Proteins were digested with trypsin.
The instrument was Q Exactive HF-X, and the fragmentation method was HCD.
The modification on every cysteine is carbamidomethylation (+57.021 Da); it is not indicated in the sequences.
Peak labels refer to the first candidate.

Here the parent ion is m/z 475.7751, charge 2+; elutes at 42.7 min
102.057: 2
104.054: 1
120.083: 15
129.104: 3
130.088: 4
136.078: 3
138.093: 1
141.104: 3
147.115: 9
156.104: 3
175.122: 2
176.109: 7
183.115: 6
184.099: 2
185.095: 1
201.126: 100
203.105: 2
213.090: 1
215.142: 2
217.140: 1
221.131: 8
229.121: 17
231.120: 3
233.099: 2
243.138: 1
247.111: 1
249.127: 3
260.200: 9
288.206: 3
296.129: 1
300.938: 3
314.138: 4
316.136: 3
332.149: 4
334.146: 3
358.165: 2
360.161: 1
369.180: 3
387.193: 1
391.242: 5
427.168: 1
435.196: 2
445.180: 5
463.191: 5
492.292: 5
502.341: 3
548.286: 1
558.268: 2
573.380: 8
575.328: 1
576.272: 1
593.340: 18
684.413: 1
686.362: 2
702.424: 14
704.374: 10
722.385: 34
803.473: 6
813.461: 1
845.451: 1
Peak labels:
m/z 175.122: y1
m/z 288.206: y2
m/z 502.341: y4
m/z 573.380: y5
m/z 702.424: y6
m/z 803.473: y7
m/z 249.127: b2
m/z 684.413: y6-H2O
m/z 360.161: b3-H2O
m/z 221.131: a2
m/z 102.057: imm E
m/z 120.083: imm F
Best candidate: FTEATLIR (99%)
Modified residues: none
Error: +13.0 ppm
Explained intensity: 18%
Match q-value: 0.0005
Residues the ladder does not order: T5-L6
Probable co-eluting peptide: DLETTMIK [z=2] - y1 147.115, b2 229.121, y2 260.200, b3 358.165, y3 391.242, y4 492.292, y5 593.340, y6 722.385